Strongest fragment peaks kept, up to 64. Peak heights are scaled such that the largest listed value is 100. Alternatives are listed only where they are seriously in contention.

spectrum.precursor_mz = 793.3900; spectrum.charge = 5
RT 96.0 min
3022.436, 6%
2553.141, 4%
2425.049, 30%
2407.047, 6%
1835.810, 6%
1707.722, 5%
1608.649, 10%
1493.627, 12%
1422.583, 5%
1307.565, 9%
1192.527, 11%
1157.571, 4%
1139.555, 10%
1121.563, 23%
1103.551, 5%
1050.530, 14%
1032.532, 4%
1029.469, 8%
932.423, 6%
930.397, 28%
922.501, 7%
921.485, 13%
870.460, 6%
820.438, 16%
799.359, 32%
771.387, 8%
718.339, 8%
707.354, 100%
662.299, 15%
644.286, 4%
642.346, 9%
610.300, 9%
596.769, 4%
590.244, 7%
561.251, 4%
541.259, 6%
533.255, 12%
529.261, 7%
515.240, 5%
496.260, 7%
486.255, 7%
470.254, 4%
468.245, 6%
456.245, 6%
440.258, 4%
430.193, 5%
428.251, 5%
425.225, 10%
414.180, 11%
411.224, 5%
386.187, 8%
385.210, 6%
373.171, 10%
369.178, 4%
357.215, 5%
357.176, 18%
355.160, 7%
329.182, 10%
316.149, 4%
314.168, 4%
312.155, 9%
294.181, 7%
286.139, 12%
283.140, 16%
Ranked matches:
  VAADVLGLSDIGSVIKPVDYDKVDADDYVMHEEQEK	0.90
Formula: C173H272N42O62S
Theoretical neutral mass: 3961.9143 Da
Error: -0.2 ppm
Explained intensity: 47%
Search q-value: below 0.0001
Source protein: Bacterial PH domain protein (BG04_1699, A0A0B6A844)
Residues: 5-40
Order not fixed by the main ion series: V1-D4, L6-D10, I11-I15, P17-D21, E33-K36
Marked peaks: 286.139 int(ADV) | 312.155 int(PVD) | 316.149 int(LSD) | 329.182 a4+ | 357.176 b4+ | 357.215 int(IGSV) | 373.171 int(GLSD) | 385.210 int(DVLG) | 428.251 a5+ | 456.245 b5+ | 515.240 y8++ | 533.255 y4+ | 590.244 int(PVDYD) | 596.769 y9++ | 644.286 y5-H2O+ | 662.299 y5+ | 718.339 int(PVDYDK) | 799.359 y6+ | 930.397 y7+ | 1029.469 y8+ | 1192.527 y9+ | 1307.565 y10+ | 1422.583 y11+ | 1493.627 y12+ | 1608.649 y13+ | 1707.722 y14+ | 1835.810 y15+ | 2407.047 y20-H2O+ | 2425.049 y20+ | 2553.141 y21+ | 3022.436 y26+
Likely also present: AKDDVIEVEGTVAETLPNAMFK, charge 3, m/z 793.07; its peaks: 294.181 y2+ | 430.193 b4+ | 496.260 y4+ | 529.261 b5+ | 610.300 y5+ | 642.346 b6+ | 707.354 y6+ | 771.387 b7+ | 820.438 y7+ | 870.460 b8+ | 921.485 y8+ | 1050.530 y9+ | 1121.563 y10+ | 1157.571 b11+

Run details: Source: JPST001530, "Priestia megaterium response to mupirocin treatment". The sample material stems from Priestia megaterium NBRC 15308 = ATCC 14581. Recorded for this sample: strain: NBRC 15308 (ATCC 14581). Protease for the digest: trypsin. Data were collected on Q Exactive.